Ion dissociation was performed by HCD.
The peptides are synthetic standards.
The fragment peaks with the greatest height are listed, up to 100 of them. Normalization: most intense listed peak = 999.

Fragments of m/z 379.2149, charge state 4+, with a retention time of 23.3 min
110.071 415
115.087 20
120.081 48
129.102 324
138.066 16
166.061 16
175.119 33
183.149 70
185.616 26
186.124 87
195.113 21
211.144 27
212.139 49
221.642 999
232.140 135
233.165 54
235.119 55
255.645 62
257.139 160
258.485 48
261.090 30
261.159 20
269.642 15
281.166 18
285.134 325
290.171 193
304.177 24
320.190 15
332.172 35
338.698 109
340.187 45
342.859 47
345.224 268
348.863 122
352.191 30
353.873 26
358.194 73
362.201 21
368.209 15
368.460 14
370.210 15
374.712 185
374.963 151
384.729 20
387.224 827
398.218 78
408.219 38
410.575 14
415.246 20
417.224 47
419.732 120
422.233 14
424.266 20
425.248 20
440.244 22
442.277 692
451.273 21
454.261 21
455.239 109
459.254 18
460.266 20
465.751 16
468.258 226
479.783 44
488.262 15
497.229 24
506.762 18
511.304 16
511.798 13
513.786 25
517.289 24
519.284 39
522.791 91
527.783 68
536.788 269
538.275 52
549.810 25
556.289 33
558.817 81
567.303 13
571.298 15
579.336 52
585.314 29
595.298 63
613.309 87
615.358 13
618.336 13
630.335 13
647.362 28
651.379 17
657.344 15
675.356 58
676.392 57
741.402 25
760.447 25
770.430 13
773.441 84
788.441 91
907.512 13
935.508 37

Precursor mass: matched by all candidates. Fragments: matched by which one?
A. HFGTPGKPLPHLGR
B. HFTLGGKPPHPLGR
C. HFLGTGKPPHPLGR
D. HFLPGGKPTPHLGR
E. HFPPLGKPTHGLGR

C - HFLGTGKPPHPLGR.

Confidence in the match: 99%
Fragment ions: y4++ 221.642, y7++ 387.224, y4 442.277, imm(H) 110.071, b2 285.134, b10++ 536.788, y3 345.224, b9++ 468.258, y5++ 290.171, precursor-H2O++++ 374.712, a2 257.139, precursor-H2O++++ iso1 374.963, y2 232.140, b8++ 419.732, b4 455.239, y6++ 338.698, b6 613.309, int(GK) 186.124, y7 773.441, y11++ 558.817, b3 398.218, b10+++ 358.194, int(PL-CO) 183.149, b10-H2O++ 527.783, b6-H2O 595.298, y6 676.392, int(PH) 235.119, int(FL-CO) 233.165, b5-H2O 538.275, y5 579.336, imm(F) 120.081, y7+++ 258.485, y9++ 479.783, b9 935.508, int(PPH) 332.172, y1 175.119, b5 556.289, b11++ 585.314, int(PL) 211.144, y10+++ 353.873, y11-H2O++ 549.810, b7 741.402, int(PP) 195.113, b7-H2O++ 362.201, y8++ 451.273, int(KPPH) 460.266, y4-H2O 424.266, y4-NH3 425.248, int(FL) 261.159, b9-H2O++ 459.254, y9+++ 320.190, b5-H2O++ 269.642, y12+++ 410.575, y12++ 615.358, a9 907.512